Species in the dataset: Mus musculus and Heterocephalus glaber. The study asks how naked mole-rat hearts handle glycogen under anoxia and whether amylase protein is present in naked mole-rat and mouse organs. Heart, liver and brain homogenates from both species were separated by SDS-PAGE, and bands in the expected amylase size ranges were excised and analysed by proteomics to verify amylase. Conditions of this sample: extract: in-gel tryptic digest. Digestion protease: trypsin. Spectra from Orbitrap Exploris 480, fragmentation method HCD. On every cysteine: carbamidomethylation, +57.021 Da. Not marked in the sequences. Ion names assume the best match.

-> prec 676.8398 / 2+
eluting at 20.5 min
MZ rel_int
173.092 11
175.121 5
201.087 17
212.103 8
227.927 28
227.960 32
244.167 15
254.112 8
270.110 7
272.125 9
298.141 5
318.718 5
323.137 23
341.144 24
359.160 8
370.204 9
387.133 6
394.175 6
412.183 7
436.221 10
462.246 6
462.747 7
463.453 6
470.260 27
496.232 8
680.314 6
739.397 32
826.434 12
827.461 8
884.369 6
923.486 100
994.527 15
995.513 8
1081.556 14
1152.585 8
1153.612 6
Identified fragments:
y2+	244.167
y4+	470.260
y7+	739.397
y7++	370.204
y8+	826.434
y9+	923.486
y9++	462.246
y10+	994.527
y11+	1081.556
y12+	1152.585
b2+	201.087
b3+	272.125
b4+	359.160
b3-H2O+	254.112
b4-H2O+	341.144
b5-H2O+	412.183
a2+	173.092
internal APE	298.141
y9++ iso1	462.747
Putative peptide: EAASAPSPTAPEPK 99%
Elemental formula: C58H93N15O22
Monoisotopic mass: 1351.6620 Da
Precursor mass error: +2.3 ppm
Bond coverage: 8 of 13
Residues the ladder does not order: E1-A2, P8-A10, P11-E12, P13-K14